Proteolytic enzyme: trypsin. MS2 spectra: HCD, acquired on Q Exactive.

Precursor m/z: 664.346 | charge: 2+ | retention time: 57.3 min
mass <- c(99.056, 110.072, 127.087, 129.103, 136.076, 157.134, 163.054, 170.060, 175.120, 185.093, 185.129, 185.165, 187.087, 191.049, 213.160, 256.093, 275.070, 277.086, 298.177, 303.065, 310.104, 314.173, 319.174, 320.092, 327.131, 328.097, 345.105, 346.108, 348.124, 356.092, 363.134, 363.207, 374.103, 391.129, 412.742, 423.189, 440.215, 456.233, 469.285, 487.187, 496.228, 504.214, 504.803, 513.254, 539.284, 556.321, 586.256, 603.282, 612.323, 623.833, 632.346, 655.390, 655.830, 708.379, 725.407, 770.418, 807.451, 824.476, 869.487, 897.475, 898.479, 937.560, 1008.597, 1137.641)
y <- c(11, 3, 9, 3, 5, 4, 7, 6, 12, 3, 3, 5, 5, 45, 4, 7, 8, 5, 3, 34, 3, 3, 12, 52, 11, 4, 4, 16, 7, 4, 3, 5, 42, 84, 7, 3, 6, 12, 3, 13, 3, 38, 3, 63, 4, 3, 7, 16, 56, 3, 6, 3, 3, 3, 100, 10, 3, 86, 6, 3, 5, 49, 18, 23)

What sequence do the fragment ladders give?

For the precursor at m/z 664.346 in charge state 2+, the neutral mass is 1326.677 Da.

y ions: C-terminus first, starting mass water plus a proton (19.018):
y1 175.120: +156.102 = R
y3 319.174: +144.054 = a gap, perhaps G + S
y4 456.233: +137.059 = H
y5 513.254: +57.021 = G
y6 612.323: +99.069 = V
y7 725.407: +113.084 = L/I
y8 824.476: +99.069 = V
y9 937.560: +113.084 = L/I
y10 1008.597: +71.037 = A
y11 1137.641: +129.044 = E
Remainder from the last y ion to MH+: 190.04 = M(+15.99) with the terminal +43.01

Reading the b ions from the N-terminus, with a proton (1.007) as the start:
b1 191.049: +190.042 = M(+15.99) with the terminal +43.01
b2 320.092: +129.043 = E
b3 391.129: +71.037 = A
b4 504.214: +113.085 = L/I
b5 603.282: +99.068 = V

Partial sequence: (carb)-M(ox)EALVLVGH(144.054 Da)R. L = Leu or Ile.

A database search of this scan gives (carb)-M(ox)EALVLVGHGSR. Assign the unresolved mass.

144.054 = GS (calculated 144.053)
The whole peptide comes to 1326.671 Da, against 1326.677 measured.

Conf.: probable
Fragment matches:
- y(7), 725.41
- y(8), 824.48
- b(3), 391.13
- y(5), 513.25
- y(6), 612.32
- b(2), 320.09
- y(9), 937.56
- b(1), 191.05
- b(4), 504.21
- y(11), 1137.64
- y(10), 1008.60
- b(5), 603.28
- y(1), 175.12
- y(4), 456.23
- y(3), 319.17
- b(3)-CH4SO, 327.13
- b(2)-CH4SO, 256.09
- y(8)^2, 412.74
- a(1), 163.05
- p-CH4SO^2, 632.35
- b(4)-CH4SO, 440.22
- y(7)^2, 363.21
- internal LV-CO, 185.17
- internal LV, 213.16
- b(5)-CH4SO, 539.28
- internal AL-CO, 157.13
- y(8)-NH3, 807.45
- y(9)^2, 469.29
- y(7)-NH3, 708.38
- y(10)^2, 504.80
- immonium H, 110.07
- internal AL, 185.13
- internal EAL, 314.17
- p-NH3^2, 655.83
- a(3), 363.13
- y(5)-NH3, 496.23